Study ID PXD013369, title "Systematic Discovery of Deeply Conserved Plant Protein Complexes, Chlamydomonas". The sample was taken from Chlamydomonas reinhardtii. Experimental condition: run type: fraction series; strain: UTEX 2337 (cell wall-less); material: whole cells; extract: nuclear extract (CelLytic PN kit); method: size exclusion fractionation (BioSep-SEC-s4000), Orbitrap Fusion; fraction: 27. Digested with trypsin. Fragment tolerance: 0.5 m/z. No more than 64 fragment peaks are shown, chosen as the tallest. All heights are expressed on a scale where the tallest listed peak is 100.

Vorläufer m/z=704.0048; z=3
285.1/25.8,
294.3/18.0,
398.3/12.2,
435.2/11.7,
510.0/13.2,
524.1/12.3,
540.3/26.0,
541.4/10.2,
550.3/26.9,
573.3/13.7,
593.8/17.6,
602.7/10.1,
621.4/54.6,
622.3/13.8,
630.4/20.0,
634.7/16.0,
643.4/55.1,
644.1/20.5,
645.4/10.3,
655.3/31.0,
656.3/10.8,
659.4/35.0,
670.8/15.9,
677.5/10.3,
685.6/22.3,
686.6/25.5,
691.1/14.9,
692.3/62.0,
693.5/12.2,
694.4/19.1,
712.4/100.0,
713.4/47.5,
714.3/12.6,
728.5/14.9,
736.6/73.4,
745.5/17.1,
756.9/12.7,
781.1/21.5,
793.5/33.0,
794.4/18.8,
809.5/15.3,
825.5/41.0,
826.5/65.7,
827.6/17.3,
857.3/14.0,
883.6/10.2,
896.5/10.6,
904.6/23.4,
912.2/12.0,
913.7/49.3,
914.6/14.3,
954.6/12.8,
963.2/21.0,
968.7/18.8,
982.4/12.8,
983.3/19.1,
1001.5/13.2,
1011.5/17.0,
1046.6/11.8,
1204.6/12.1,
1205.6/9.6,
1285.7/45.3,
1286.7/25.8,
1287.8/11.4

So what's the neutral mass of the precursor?
Take the m/z, subtract 1.00728, multiply what remains by 3, and you get 2108.993 Da.

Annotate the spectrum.
y2 at 294.3, y4 at 540.3, y5 at 655.3, y6 at 712.4, y7 at 825.5, y8 at 896.5, y9 at 1011.5, y16++ at 857.3, y17++ at 913.7, y18++ at 963.2, b3 at 285.1, b4 at 398.3, b8 at 826.5, b9 at 883.6, b11++ at 550.3, b13 at 1285.7, b15++ at 728.5, b19++ at 982.4, y6-H2O at 694.4, b8-NH3 at 809.5, y4 isotope at 541.4, y5 isotope at 656.3, b8 isotope at 827.6, b13 isotope at 1286.7

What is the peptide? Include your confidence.
NAVLSDILGSEDALGDMDFK - almost certain, 99%

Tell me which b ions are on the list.
b3, b4, b8, b9, b11, b13, b15 and b19.

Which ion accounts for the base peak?
m/z 712.4 is assigned as y6, that is, the last 6 residues (GDMDFK), charge 1+.

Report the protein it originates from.
polyribonucleotide nucleotidyltransferase (PNP, Q1G2Y1), residues 582 to 601 (not unique: other genes encoding it, 1).

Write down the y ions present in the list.
y2, y4, y5, y6, y7, y8, y9, y16, y17 and y18.